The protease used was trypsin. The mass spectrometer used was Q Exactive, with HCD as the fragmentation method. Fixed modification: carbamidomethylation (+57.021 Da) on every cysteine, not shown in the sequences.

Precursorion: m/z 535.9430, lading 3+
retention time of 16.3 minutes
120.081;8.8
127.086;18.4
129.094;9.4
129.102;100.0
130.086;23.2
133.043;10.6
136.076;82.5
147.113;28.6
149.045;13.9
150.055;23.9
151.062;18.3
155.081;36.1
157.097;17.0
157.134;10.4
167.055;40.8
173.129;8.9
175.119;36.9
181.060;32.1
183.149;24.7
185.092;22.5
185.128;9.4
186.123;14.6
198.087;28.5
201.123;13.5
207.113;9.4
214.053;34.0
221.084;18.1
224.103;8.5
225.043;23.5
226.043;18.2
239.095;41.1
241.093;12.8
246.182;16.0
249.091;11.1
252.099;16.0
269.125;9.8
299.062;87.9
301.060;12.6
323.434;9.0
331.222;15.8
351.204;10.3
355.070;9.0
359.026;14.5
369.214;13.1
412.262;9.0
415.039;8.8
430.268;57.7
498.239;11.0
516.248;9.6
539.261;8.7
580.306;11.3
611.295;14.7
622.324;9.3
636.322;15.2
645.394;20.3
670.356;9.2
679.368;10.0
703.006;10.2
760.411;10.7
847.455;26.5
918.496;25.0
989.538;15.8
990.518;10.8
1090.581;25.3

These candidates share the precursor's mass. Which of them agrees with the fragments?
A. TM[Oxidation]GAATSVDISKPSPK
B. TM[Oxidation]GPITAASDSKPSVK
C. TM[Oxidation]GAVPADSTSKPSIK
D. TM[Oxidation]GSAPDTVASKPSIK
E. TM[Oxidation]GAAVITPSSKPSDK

TM[Oxidation]GPITAASDSKPSVK, choice B.

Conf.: firm, 99%
Explained peaks:
| m/z | ion |
|---|---|
| 129.102 | y1-H2O |
| 130.086 | y1-NH3 |
| 147.113 | y1 |
| 185.092 | b2-CH4SO |
| 246.182 | y2 |
| 249.091 | b2 |
| 369.214 | int. GPIT |
| 412.262 | y4-H2O |
| 430.268 | y4 |
| 498.239 | b5-H2O |
| 516.248 | b5 |
| 645.394 | y6 |
| 670.356 | y14-H2O(2+) |
| 679.368 | y14(2+) |
| 760.411 | y7 |
| 847.455 | y8 |
| 918.496 | y9 |
| 989.538 | y10 |
| 1090.581 | y11 |